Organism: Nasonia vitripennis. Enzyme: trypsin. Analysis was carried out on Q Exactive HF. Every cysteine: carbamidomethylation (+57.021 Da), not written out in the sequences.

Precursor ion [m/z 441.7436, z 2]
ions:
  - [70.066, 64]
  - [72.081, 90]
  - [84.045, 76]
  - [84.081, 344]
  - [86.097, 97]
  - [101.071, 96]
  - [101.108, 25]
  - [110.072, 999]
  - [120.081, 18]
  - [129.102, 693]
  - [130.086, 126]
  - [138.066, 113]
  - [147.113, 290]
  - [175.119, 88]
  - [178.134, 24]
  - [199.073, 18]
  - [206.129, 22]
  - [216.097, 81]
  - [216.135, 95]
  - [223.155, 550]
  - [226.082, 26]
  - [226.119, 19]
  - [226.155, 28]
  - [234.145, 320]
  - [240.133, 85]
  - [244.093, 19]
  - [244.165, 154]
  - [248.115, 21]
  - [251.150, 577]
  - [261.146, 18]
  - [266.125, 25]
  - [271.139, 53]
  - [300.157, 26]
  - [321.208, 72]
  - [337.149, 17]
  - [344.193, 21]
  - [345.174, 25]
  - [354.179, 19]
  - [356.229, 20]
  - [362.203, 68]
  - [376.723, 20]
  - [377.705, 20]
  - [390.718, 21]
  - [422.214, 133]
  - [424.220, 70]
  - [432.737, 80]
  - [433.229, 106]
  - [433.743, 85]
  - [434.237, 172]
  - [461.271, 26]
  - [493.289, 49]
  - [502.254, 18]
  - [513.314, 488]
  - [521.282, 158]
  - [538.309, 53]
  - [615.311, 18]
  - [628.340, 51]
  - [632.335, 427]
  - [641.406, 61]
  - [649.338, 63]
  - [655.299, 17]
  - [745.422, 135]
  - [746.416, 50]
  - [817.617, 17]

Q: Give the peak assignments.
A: 72.081 Imm-V | 84.045 Imm-Q-NH3 | 84.081 Imm-K-NH3 | 86.097 Imm-L/I | 101.071 Imm-Q | 101.108 Imm-K | 110.072 Imm-H | 129.102 y1-H2O+ | 130.086 y1-NH3+ | 147.113 y1+ | 216.097 internal-QS | 216.135 y2-H2O+ | 223.155 a2+ | 234.145 y2+ | 251.150 b2+ | 261.146 b5++ | 271.139 internal-GNV | 344.193 y3-H2O+ | 345.174 y3-NH3+ | 362.203 y3+ | 422.214 b4+ | 432.737 parent-H2O++ | 433.229 parent-NH3++ | 461.271 y4+ | 493.289 a5+ | 521.282 b5+ | 615.311 y6-NH3+ | 632.335 y6+ | 649.338 b6+ | 745.422 y7+

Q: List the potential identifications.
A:
1. HLGNVQSK: 99%

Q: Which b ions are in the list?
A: b2, b4, b5 and b6.

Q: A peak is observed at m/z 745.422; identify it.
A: What appears at m/z 745.422 is y7+, namely the last 7 residues (LGNVQSK), charge 1+.

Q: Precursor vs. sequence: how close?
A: Calculated m/z: 441.7432; error: +0.8 ppm.

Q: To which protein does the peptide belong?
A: Laminin subunit alpha (A0A7M7Q8R6), residues 3640 to 3647.